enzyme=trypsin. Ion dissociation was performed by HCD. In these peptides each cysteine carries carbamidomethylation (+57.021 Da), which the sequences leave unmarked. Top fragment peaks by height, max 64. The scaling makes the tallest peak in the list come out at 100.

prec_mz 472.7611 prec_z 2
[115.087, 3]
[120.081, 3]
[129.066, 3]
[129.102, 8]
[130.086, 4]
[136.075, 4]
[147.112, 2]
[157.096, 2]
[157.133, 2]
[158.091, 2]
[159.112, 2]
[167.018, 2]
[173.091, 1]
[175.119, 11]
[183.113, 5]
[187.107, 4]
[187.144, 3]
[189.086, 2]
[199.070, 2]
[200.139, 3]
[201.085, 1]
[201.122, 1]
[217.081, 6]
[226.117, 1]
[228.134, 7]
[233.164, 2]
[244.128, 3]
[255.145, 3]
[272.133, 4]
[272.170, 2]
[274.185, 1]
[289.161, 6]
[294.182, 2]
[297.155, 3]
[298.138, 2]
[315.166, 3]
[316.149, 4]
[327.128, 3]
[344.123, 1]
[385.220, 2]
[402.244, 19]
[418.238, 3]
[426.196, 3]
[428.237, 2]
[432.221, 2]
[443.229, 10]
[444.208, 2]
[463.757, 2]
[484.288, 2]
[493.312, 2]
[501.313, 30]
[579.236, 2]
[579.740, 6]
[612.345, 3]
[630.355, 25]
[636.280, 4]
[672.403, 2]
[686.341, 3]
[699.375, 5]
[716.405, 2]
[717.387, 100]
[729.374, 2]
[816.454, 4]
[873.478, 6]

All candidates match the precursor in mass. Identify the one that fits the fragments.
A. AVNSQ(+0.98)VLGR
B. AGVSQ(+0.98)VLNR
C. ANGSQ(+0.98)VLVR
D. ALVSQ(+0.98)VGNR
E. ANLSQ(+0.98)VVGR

B
Counting the matched b and y ions gives 2 for A, 12 for B, 3 for C, 3 for D and 2 for E.

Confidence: firm
Ions assigned: 129.07 b2, 129.10 int GV-CO, 157.10 int GV, 158.09 y1-NH3, 159.11 int VS-CO, 175.12 y1, 187.11 int VS, 189.09 int SQ(+0.98)-CO, 199.07 int SQ(+0.98)-H2O, 200.14 a3, 217.08 int SQ(+0.98), 226.12 int GVS-H2O, 228.13 b3, 244.13 int GVS, 272.13 y2-NH3, 289.16 y2, 297.16 b4-H2O, 298.14 int VSQ(+0.98)-H2O, 315.17 b4, 316.15 int VSQ(+0.98), 385.22 y3-NH3, 402.24 y3, 426.20 b5-H2O, 428.24 y8-H2O^2, 444.21 b5, 463.76 parent-H2O^2, 484.29 y4-NH3, 501.31 y4, 630.36 y5, 699.38 y6-H2O, 717.39 y6, 816.45 y7, 873.48 y8